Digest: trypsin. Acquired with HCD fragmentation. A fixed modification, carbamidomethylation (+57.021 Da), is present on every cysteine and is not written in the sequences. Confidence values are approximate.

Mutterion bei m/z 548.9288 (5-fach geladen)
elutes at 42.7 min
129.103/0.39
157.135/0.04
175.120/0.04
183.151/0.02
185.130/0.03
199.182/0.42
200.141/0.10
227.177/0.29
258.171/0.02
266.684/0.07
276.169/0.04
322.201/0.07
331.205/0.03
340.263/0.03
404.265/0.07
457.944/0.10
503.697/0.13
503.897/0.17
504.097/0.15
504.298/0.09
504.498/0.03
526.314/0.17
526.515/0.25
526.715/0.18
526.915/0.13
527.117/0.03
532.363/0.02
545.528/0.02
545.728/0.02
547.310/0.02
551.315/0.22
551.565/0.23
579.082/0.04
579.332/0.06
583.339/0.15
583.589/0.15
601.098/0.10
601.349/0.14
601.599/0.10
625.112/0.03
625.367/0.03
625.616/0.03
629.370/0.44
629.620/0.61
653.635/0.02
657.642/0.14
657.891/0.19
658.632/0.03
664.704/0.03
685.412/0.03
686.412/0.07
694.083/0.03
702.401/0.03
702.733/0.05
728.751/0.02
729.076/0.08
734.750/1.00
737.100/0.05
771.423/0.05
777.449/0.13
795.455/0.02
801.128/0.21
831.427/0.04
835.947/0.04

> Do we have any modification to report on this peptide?
No modifications to list.

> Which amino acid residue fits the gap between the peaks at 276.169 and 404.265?
Peak-to-peak difference 128.096; matches lysine (K), residue mass 128.095.

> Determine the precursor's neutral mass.
2739.608 Da, the result of (m/z minus 1.00728) times 5.

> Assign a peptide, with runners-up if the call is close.
ILIAKPIMFRGEVRLNVEEKKTR (prob. 0.99)

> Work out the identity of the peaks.
175.12 -> y1 | 199.18 -> a2 | 227.18 -> b2 | 258.17 -> y4-NH3++ | 266.68 -> y4++ | 276.17 -> y2 | 322.20 -> y5-H2O++ | 331.21 -> y5++ | 340.26 -> b3 | 404.27 -> y3 | 457.94 -> y11+++ | 503.70 -> y21^5 | 503.90 -> y21^5 M+1 | 504.10 -> y21^5 M+2 | 504.30 -> y21^5 M+3 | 526.31 -> y22^5 | 526.52 -> y22^5 M+1 | 526.72 -> y22^5 M+2 | 526.92 -> y22^5 M+3 | 532.36 -> y4 | 545.53 -> p-NH3^5 | 545.73 -> p-NH3^5 M+1 | 664.70 -> y16+++ | 685.41 -> b12++ | 686.41 -> y11++ | 694.08 -> b18+++ | 702.40 -> y17+++ | 702.73 -> y17+++ M+1 | 734.75 -> y18+++ | 737.10 -> b19+++ | 777.45 -> y19+++ | 801.13 -> y20+++